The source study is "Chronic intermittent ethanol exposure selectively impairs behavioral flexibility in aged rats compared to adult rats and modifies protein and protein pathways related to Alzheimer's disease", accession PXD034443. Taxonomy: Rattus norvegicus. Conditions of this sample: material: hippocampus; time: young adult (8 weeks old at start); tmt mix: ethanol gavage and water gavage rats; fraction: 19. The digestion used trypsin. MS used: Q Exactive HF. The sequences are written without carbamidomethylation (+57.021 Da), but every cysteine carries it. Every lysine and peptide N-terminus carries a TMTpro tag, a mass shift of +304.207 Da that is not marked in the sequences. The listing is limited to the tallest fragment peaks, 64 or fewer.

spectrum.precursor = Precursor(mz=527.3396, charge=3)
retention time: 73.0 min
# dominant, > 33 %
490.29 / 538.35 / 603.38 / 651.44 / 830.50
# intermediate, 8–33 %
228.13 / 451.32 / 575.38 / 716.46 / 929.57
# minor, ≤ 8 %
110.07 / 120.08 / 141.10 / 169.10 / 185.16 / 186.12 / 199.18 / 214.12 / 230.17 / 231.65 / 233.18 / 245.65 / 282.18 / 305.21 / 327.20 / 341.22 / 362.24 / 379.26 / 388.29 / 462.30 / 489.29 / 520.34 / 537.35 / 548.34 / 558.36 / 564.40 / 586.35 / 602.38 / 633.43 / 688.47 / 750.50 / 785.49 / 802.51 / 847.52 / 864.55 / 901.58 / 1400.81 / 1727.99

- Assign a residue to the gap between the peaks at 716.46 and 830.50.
  Gap: 114.04 | Match: asparagine (N) | Residue mass: 114.04

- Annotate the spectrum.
  186.12 int(NV-CO); 214.12 int(NV); 228.13 int(IN); 305.21 tag ion; 327.20 int(INV); 341.22 int(IIN); 362.24 b1; 451.32 y1; 462.30 a2; 490.29 b2; 520.34 y2-H2O; 537.35 y7-NH3 2+; 538.35 y2; 575.38 a3; 586.35 b3-NH3; 603.38 b3; 633.43 y3-H2O; 651.44 y3; 688.47 a4; 716.46 b4; 750.50 y4; 802.51 a5; 830.50 b5; 847.52 y5-NH3; 864.55 y5; 901.58 a6; 929.57 b6

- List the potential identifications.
  GQIINVLSK
Match confidence: 0.99
Could also be: none found

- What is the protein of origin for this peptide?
  Intersectin-1 (Itsn1, Q9WVE9), residues 1171 to 1179.

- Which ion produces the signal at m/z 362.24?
  The m/z 362.24 peak is b1, meaning the first residue (G), charge 1+.